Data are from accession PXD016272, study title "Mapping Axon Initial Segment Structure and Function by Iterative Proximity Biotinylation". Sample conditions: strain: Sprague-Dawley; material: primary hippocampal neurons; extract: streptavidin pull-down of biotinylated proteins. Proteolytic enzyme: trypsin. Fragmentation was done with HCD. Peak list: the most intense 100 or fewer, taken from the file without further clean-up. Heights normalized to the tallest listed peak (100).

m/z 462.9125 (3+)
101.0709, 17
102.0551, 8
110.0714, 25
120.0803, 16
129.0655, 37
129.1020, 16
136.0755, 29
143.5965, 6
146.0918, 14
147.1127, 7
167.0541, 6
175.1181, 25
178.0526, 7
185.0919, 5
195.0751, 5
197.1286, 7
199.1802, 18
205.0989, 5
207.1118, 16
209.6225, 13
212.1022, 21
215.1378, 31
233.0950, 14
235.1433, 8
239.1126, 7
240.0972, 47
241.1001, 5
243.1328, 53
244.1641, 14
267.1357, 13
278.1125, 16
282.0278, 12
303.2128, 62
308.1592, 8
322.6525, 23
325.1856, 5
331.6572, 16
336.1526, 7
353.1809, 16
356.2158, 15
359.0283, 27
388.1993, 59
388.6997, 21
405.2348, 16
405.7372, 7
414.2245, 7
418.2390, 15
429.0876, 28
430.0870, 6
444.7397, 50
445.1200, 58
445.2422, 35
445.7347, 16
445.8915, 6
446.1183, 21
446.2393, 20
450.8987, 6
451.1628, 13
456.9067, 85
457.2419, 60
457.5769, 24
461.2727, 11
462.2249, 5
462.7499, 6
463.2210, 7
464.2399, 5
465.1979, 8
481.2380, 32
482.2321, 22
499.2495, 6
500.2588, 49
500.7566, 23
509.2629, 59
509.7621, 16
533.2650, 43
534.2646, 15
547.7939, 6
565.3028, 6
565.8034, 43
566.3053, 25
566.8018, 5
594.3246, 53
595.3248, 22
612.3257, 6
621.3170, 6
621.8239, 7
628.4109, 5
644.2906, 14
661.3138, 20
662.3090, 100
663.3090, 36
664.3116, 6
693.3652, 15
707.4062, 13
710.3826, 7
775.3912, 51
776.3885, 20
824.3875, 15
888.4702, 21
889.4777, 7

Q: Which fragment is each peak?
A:
101.0709 → a1
102.0551 → Imm-E
143.5965 → y2-NH3++
175.1181 → y1
209.6225 → y3++
215.1378 → int. LE-CO
239.1126 → b2-H2O
240.0972 → b2-NH3
241.1001 → b2-NH3 iso1
243.1328 → int. LE
267.1357 → y4++
303.2128 → y2
322.6525 → y5-H2O++
331.6572 → y5++
353.1809 → b3-NH3
356.2158 → int. LEL
388.1993 → y6++
388.6997 → y6++ iso1
418.2390 → y3
444.7397 → y7++
445.2422 → y7++ iso1
456.9067 → precursor-H2O+++
457.2419 → precursor-H2O+++ iso1
457.5769 → precursor-H2O+++ iso2
481.2380 → b4-H2O
499.2495 → b4
500.2588 → y8-H2O++
500.7566 → y8-H2O++ iso1
509.2629 → y8++
509.7621 → y8++ iso1
533.2650 → y4
534.2646 → y4 iso1
565.8034 → y9++
566.3053 → y9++ iso1
566.8018 → y9++ iso2
594.3246 → b5-H2O
595.3248 → b5-H2O iso1
612.3257 → b5
621.3170 → y10-NH3++
621.8239 → y10-NH3++ iso1
644.2906 → y5-H2O
662.3090 → y5
663.3090 → y5 iso1
664.3116 → y5 iso2
707.4062 → b6-H2O
775.3912 → y6
776.3885 → y6 iso1
888.4702 → y7
889.4777 → y7 iso1

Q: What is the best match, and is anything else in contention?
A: QQLELLEDDKR, probability 99%

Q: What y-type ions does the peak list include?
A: y1, y2, y3, y4, y5, y6, y7, y8 and y9.

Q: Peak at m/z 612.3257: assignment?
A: The identity of the m/z 612.3257 peak is b5: the first 5 residues (QQLEL), charge 1+.